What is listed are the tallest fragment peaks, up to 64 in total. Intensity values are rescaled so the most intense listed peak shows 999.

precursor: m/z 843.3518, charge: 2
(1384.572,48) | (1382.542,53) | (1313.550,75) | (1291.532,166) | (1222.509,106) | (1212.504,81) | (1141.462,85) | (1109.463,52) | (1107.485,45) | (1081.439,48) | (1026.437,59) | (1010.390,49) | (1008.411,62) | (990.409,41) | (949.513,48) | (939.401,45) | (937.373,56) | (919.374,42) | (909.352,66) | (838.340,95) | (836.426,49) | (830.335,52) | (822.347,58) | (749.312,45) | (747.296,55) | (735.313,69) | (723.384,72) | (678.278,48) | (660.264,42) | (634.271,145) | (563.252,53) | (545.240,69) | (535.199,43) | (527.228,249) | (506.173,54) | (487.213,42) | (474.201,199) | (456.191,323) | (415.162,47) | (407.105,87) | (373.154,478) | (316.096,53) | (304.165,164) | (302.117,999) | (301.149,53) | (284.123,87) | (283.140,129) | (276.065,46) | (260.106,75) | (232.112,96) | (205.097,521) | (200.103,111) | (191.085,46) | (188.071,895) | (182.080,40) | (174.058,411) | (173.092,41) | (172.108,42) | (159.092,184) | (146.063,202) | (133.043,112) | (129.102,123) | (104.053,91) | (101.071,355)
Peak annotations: 205.097 y1 +W; 304.165 y2 +V; 939.401 y7; 1026.437 y8 +S; 1141.462 y9 +D; 1212.504 y10 +A; 1313.550 y11 +T; 174.058 b1 +(+42.01)-M; 302.117 b2 +Q; 373.154 b3 +A; 474.201 b4 +T; 545.240 b5 +A; 660.264 b6 +D; 747.296 b7 +S; 1107.485 b10 +TKM; 1222.509 b11 +D; 1382.542 b12 +C(+57.02); 456.191 b4-H2O; 527.228 b5-H2O; 830.335 b8-H2O; 146.063 a1; 172.108 internal-QA-CO; 173.092 internal-AT; 200.103 internal-QA; 232.112 internal-C(+57.02)V-CO; 260.106 internal-C(+57.02)V; 276.065 internal-DC(+57.02); 283.140 internal-QAT-H2O; 301.149 internal-QAT; 407.105 internal-MDC(+57.02); 506.173 internal-MDC(+57.02)V; 535.199 internal-KMDC(+57.02); 101.071 Imm-Q; 104.053 Imm-M; 133.043 Imm-C(cam); 159.092 Imm-W
Leading candidate: (+42.01)-MQATADSTKMDC(+57.02)VW - very strong
Modified residues: acetylation on the N-terminus and carbamidomethylation on C12 | Elemental formula: C69H108N18O25S3 | Theoretical neutral mass: 1684.6895 Da | Intensity explained: 69% | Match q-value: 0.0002 | Observed mass: 1684.689 Da

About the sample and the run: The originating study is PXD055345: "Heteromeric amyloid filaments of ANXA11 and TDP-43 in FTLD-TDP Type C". Sample species: Homo sapiens. Experimental condition: material: prefrontal cortex, sarkosyl-insoluble filament extract; clinical group: FTLD-TDP type C; extract: sarkosyl-insoluble, chymotrypsin digest; fraction: 3. Peptides were produced with chymotrypsin as the protease. MS/MS on Q Exactive Plus, fragmentation by HCD.